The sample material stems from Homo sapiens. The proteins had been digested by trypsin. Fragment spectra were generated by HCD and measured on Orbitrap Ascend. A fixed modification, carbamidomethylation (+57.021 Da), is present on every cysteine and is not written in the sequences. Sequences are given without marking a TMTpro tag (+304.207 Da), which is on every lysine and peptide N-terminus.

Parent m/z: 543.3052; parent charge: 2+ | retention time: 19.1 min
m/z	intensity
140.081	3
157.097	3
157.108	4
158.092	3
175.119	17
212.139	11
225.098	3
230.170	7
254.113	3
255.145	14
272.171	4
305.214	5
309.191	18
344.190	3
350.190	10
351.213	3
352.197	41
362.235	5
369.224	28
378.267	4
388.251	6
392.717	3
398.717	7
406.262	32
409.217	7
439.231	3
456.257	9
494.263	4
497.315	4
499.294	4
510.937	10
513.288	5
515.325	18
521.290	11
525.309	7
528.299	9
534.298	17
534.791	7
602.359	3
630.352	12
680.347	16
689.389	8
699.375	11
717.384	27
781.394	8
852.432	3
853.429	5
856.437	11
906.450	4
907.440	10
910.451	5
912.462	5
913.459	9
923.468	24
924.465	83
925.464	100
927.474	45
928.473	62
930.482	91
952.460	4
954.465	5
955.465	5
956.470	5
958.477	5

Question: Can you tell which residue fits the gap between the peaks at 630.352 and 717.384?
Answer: A difference of 87.032 is observed; it matches serine (S), residue mass 87.032.

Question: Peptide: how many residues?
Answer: Residues: 7.

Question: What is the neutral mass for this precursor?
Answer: Result 1084.596 Da; calc: (m/z − 1.00728) × 2.

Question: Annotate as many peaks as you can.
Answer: {"y1 +R": 175.12, "y2 +P": 272.17, "y3 +P": 369.22, "y4 +S": 456.26, "y6 +HS": 680.35, "b1 +T": 406.26, "b3 +HS": 630.35, "b4 +S": 717.38, "y1-18": 157.11, "y1-17": 158.09, "y2-17": 255.15, "y3-18": 351.21, "y3-17": 352.20, "y4-17": 439.23, "b2-18": 525.31, "b4-18": 699.38, "b4-18^2": 350.19, "b5-18^2": 398.72, "a1": 378.27, "a2": 515.33, "a3": 602.36, "a4": 689.39, "precursor-18^2": 534.30, "precursor-17^2": 534.79, "tag ion": 305.21}

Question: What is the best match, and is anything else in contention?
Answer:
  THSSPPR, 0.99